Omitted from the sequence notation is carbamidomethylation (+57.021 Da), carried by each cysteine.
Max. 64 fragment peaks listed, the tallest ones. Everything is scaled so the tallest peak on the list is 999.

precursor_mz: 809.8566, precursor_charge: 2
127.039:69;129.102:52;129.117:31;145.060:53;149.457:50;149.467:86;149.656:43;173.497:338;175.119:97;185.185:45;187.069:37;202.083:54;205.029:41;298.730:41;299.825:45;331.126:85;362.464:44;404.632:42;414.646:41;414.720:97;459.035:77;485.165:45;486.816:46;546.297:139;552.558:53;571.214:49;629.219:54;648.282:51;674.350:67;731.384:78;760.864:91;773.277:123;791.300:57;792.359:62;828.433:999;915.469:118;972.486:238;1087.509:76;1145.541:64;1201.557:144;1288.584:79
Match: SGGESGGDGSPGGAGATAAR 0.99
Molecular formula: C61H99N23O29
Source protein: Membrane-associated progesterone receptor component 2 (Pgrmc2, Q80UU9)
Residues: 15-34
Measured neutral mass: 1617.699 Da
Residues whose order the peaks leave open: S1-G2, G13-A14, G15-A19
Peak assignments:
- y1, 175.119
- y6, 546.297
- y8, 674.350
- y9, 731.384
- y10, 828.433
- y10(2+), 414.720
- y11, 915.469
- y12, 972.486
- y13, 1087.509
- y15, 1201.557
- y16, 1288.584
- b2, 145.060
- b3, 202.083
- b4, 331.126
- b8-H2O, 629.219
- b10-H2O, 773.277

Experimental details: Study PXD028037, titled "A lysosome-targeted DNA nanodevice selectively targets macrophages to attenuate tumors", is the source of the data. Sample organism: Mus musculus. Proteolysis: trypsin. Mass spectrometer: Orbitrap Fusion Lumos. Fragmentation method: HCD.